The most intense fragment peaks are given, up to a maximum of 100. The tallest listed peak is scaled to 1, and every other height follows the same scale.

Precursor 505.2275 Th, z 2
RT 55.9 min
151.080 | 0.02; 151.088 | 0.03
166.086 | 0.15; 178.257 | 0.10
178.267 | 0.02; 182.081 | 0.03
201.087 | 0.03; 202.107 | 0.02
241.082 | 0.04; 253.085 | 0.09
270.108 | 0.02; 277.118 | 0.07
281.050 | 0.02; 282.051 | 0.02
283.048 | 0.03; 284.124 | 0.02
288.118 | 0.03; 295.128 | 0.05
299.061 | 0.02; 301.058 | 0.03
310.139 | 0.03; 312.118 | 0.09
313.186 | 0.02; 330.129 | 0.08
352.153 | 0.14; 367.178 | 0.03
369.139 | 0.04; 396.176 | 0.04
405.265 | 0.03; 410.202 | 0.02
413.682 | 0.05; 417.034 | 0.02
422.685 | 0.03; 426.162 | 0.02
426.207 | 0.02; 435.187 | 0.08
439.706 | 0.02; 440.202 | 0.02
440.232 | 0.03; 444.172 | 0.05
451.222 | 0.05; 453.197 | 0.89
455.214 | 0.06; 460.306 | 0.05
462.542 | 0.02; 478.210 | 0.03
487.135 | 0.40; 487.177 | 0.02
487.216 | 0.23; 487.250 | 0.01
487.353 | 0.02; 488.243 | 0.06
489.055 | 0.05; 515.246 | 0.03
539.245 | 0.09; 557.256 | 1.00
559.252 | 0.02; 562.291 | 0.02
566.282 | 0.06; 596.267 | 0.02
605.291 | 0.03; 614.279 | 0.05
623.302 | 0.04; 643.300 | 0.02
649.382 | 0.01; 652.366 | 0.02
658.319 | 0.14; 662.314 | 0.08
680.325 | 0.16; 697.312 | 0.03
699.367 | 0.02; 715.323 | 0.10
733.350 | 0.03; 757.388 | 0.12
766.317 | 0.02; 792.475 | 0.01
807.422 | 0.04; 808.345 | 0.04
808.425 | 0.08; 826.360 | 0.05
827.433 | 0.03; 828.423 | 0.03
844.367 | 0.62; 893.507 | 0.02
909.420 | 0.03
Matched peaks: y(1)+ +F 166.086; y(2)+ +E 295.128; y(3)+ +T 396.176; y(4)+ +G 453.197; y(5)+ +L 566.282; y(6)+ +G 623.302; y(7)+ +G 680.325; b(3)+ +EEA 330.129; b(5)+ +GG 444.172; b(6)+ +L 557.256; b(7)+ +G 614.279; b(8)+ +T 715.323; b(9)+ +E 844.367; y(2)-H2O+ 277.118; y(4)-H2O+ 435.187; y(6)-H2O+ 605.291; y(7)-H2O+ 662.314; y(8)-H2O+ 733.350; b(2)-H2O+ 241.082; b(3)-H2O+ 312.118; b(4)-H2O+ 369.139; b(5)-H2O+ 426.162; b(6)-H2O+ 539.245; b(7)-H2O+ 596.267; b(8)-H2O+ 697.312; b(9)-H2O+ 826.360; EA internal 201.087; GTE-H2O internal 270.108; GTE internal 288.118
First choice: EEAGGLGTEF (confident)
Modified residues: none
Elemental formula: C43H64N10O18
Calculated monoisotopic mass: 1008.4400 Da
Matched intensity: 60%
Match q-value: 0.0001
Protein: Nestin (NES, P48681)
Residues: 1145-1154
Organism: Homo sapiens
Observed mass: 1008.440 Da
Residues the ladder does not order: E1-A3

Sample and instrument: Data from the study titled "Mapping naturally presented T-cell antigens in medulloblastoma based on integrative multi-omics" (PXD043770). The sample material stems from Homo sapiens. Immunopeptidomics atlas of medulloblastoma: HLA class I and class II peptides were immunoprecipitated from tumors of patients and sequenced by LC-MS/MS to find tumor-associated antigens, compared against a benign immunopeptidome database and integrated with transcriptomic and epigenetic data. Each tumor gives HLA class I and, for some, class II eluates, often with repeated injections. Protease treatment was omitted before the peptides were measured. Spectra from Orbitrap Fusion Lumos, fragmentation method CID.